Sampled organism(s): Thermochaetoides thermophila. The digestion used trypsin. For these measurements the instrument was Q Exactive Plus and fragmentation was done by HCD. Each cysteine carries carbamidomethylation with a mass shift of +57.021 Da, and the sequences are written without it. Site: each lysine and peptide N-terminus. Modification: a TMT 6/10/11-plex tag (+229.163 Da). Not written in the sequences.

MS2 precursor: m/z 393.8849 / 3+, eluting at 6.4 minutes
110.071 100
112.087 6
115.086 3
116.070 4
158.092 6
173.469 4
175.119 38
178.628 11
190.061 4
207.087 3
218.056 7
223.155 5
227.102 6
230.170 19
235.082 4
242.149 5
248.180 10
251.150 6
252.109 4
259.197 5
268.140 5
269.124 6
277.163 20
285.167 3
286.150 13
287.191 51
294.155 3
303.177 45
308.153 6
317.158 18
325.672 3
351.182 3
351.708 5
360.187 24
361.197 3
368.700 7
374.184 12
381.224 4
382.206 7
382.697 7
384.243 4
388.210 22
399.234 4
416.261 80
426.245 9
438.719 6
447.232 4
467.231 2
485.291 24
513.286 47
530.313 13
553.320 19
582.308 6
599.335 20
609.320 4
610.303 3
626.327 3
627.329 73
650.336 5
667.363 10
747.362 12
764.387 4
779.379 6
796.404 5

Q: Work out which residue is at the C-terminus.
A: Arginine, R.

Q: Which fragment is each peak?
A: y1 +R 175.119, y2 +Q 303.177, y3 +L 416.261, y4 +H 553.320, y4++ 277.163, y5 +N 667.363, y6 +E 796.404, y7++ +P 447.232, b1 +G 287.191, b2 +P 384.243, b3 +E 513.286, b4 +N 627.329, b5 +H 764.387, b5++ 382.697, y1-NH3 158.092, y2-H2O 285.167, y2-NH3 286.150, y3-NH3 399.234, y5-NH3 650.336, y5-NH3++ 325.672, y6-NH3 779.379, y7-NH3++ 438.719, b4-H2O 609.320, b4-NH3 610.303, b5-NH3 747.362, b5-NH3++ 374.184, a1 259.197, a3 485.291, a4 599.335, parent-NH3+++ 388.210, internal HL-CO 223.155, internal PE 227.102, internal LQ 242.149, internal HL 251.150, internal NH 252.109, H immonium 110.071, R-NH3 immonium 112.087, cleaved tag 230.170

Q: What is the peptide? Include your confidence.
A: GPENHLQR
Chance of being right: 99%
Next best: none found

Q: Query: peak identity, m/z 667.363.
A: The signal at m/z 667.363 is annotated y5: the last 5 residues (NHLQR), charge 1+.

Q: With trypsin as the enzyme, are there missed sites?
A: No missed cleavages.

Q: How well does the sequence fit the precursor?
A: By calculation the m/z is 393.8859, which means an error of -2.6 ppm.

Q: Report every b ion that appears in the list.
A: b1, b2, b3, b4 and b5.